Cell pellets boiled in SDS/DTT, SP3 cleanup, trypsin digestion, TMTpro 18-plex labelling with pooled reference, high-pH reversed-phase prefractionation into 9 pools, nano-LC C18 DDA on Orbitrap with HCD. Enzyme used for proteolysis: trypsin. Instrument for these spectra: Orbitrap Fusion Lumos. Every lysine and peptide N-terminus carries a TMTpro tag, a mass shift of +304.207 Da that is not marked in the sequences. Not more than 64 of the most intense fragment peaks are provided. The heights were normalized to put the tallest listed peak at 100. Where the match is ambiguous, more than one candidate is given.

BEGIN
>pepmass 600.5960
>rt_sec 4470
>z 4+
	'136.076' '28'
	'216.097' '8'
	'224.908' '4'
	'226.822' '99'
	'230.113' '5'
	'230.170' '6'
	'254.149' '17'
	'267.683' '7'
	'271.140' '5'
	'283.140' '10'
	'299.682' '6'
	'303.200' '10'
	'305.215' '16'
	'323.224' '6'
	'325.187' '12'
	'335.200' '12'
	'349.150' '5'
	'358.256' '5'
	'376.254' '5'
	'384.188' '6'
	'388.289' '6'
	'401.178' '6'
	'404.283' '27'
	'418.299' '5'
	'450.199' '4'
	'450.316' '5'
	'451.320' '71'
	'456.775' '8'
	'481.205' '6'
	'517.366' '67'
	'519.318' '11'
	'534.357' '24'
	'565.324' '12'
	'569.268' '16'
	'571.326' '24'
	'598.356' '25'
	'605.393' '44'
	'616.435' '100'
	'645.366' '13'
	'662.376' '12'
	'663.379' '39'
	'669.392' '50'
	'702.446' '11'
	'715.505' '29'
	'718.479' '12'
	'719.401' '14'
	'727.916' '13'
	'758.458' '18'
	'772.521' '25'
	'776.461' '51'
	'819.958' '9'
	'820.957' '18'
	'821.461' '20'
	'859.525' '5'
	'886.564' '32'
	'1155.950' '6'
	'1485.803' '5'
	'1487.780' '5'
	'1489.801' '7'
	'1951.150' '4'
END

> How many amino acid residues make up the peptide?
17 residues long.

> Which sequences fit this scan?
VLVVGNPANTNAYIAM(+15.99)K (near certain)

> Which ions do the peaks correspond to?
mz,ion
136.076,Y immonium
216.097,internal NT
267.683,y2-CH4SO++
271.140,internal VGN
283.140,internal NPA
299.682,y2++
303.200,y3-CH4SO++
305.215,tag ion
335.200,y3++
349.150,internal NAY
384.188,internal PANT
401.178,internal ANTN
404.283,b1
450.199,internal TNAY
451.320,y1
517.366,b2
534.357,y2-CH4SO
569.268,internal PANTNA
598.356,y2
605.393,y3-CH4SO
616.435,b3
669.392,y3
715.505,b4
718.479,y4-CH4SO
772.521,b5
886.564,b6

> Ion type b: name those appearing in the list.
b1, b2, b3, b4, b5 and b6.

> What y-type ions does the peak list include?
y1, y2 and y3.